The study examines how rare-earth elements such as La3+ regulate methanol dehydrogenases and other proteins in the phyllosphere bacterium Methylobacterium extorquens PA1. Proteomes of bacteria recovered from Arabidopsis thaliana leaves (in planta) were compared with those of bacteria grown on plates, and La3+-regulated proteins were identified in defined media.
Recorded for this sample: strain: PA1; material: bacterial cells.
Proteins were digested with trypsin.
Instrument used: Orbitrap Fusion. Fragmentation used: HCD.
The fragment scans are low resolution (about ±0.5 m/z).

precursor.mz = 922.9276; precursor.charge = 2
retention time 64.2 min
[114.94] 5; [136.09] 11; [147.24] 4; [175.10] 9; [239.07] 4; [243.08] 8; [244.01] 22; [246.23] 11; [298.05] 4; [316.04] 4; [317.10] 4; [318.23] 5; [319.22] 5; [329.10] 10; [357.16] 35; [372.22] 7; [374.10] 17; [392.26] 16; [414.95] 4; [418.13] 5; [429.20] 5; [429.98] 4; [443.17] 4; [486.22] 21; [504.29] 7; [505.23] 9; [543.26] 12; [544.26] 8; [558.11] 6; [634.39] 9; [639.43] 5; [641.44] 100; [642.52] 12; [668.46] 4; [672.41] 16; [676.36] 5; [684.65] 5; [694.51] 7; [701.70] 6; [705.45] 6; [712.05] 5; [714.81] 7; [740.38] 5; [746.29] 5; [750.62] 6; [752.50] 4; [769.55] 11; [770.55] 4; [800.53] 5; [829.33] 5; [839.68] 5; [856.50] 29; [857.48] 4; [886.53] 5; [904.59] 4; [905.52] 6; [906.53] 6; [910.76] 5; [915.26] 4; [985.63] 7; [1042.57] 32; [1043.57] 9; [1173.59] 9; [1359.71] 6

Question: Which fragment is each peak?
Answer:
175.10	y1
246.23	y2
374.10	y3
641.44	y6
769.55	y7
856.50	y8
985.63	y9
1042.57	y10
1173.59	y11
1359.71	y13
114.94	b1
244.01	b2
357.16	b3
486.22	b4
543.26	b5
672.41	b6
752.50	y7-NH3
329.10	a3
642.52	y6 isotope
770.55	y7 isotope
857.48	y8 isotope
1043.57	y10 isotope

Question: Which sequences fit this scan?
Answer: [Carbamyl]-AEIEGEMGESQPGLQAR, 90%